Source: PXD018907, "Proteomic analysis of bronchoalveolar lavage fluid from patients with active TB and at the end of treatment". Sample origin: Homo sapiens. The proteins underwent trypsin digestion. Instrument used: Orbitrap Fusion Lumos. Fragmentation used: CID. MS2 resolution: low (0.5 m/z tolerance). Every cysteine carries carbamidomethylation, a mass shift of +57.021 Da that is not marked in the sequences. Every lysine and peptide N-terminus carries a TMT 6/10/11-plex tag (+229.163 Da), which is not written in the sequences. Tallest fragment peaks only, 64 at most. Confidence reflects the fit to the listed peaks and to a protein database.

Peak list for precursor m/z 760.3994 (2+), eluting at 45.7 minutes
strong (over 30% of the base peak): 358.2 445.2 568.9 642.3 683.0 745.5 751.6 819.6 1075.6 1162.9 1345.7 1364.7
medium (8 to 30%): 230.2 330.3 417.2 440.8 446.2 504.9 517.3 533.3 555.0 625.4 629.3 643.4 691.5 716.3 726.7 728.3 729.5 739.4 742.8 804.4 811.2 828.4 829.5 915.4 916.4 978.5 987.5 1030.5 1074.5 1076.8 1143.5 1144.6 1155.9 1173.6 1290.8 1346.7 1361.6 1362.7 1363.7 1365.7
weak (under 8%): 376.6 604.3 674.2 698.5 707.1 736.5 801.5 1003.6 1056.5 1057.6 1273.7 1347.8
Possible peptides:
1. QSPSSLSASVGDR, very strong
Modified residues: only the fixed ones | Elemental formula: C59[13C]4H107N18[15N]O24 | Matched intensity: 45% | Bond coverage: 11 of 12 | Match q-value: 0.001 | Observed mass: 1518.784 Da | Peptide ends: one end was not made by the enzyme
Labelled peaks:
* 1075.6 = y11
* 751.6 = parent-H2O^2
* 1345.7 = b12
* 358.2 = b1
* 445.2 = b2
* 330.3 = a1
* 533.3 = y5
* 829.5 = b6
* 916.4 = b7
* 1346.7 = b12 iso1
* 691.5 = y7
* 716.3 = b5
* 987.5 = b8
* 417.2 = a2
* 1074.5 = b9
* 1144.6 = y12-H2O
* 1173.6 = b10
* 629.3 = b4
* 804.4 = y8
* 446.2 = y4
* 978.5 = y10
* 1056.5 = b9-H2O
* 604.3 = y6
* 698.5 = b5-H2O
* 801.5 = a6
* 674.2 = y7-NH3